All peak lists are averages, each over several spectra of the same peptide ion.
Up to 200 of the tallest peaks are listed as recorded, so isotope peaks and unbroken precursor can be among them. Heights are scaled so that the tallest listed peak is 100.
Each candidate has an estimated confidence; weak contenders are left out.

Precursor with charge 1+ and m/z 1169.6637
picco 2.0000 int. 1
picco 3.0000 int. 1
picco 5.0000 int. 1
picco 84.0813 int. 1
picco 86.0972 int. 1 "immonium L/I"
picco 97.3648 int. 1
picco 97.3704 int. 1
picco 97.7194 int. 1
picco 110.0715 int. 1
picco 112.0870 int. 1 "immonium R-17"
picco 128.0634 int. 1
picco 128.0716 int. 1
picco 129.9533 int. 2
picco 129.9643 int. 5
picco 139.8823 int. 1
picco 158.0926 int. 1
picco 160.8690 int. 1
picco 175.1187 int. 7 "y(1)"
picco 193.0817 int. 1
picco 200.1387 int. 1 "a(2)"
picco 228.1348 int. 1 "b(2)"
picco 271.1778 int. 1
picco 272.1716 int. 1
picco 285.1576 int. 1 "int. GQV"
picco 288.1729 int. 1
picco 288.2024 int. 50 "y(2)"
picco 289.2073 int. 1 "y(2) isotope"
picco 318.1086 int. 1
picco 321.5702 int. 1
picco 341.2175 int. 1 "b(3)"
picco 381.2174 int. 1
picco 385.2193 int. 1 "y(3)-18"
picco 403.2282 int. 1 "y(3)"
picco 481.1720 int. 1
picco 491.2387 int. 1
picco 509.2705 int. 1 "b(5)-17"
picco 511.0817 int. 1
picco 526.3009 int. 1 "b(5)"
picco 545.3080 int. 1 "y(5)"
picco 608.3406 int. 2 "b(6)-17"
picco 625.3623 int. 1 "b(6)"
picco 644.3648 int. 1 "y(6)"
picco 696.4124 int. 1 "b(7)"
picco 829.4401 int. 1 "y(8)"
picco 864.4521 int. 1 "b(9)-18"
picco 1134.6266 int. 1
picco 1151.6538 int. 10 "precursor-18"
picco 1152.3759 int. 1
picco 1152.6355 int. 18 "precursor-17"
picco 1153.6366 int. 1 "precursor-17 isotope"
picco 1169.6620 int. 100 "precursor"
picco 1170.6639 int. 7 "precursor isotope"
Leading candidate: QVIGQVAADLR, 99%
Formula: C50H88N16O16
Theoretical neutral mass: 1168.6564 Da
Share of listed intensity explained: 92%

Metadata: Organism of origin: Escherichia coli. For these spectra the fragmentation method was HCD.